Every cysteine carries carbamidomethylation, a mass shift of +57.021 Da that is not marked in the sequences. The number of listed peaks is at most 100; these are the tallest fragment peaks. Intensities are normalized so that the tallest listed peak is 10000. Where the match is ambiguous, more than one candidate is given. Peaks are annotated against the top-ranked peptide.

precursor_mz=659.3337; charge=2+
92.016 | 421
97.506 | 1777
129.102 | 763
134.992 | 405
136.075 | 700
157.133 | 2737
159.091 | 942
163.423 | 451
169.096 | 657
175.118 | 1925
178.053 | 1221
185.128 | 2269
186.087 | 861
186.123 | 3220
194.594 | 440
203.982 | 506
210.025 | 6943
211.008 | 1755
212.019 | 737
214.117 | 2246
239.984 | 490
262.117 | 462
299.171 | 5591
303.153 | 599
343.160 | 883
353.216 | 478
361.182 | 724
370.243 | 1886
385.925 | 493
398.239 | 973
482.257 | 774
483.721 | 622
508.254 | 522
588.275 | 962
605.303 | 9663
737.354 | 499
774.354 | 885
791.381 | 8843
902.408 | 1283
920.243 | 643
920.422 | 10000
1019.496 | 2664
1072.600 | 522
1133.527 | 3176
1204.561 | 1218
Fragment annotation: 175.118 y1 +R; 361.182 y3 +GE; 508.254 y4 +F; 605.303 y5 +P; 303.153 y5++; 791.381 y6 +W; 920.422 y7 +E; 1019.496 y8 +V; 1133.527 y9 +N; 1204.561 y10 +A; 185.128 b2 +LA; 299.171 b3 +N; 398.239 b4 +V; 588.275 y5-NH3; 774.354 y6-NH3; 902.408 y7-H2O; 157.133 a2; 370.243 a4; 186.087 int(AN); 186.123 int(NV-CO); 214.117 int(NV); 343.160 int(NVE); 159.091 imm. W
Sequence: LANVEWPFGER 99%
Modifications: none | Precursor error: +1.1 ppm | Explained intensity: 75% | Cleavages seen: 9 of 10 | Observed mass: 1316.653 Da | Residues whose order the peaks leave open: G9-E10

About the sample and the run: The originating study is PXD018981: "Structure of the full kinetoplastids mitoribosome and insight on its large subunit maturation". The study covers Leishmania tarentolae and Trypanosoma cruzi cruzi. Digest: trypsin. Acquisition was done on Q Exactive.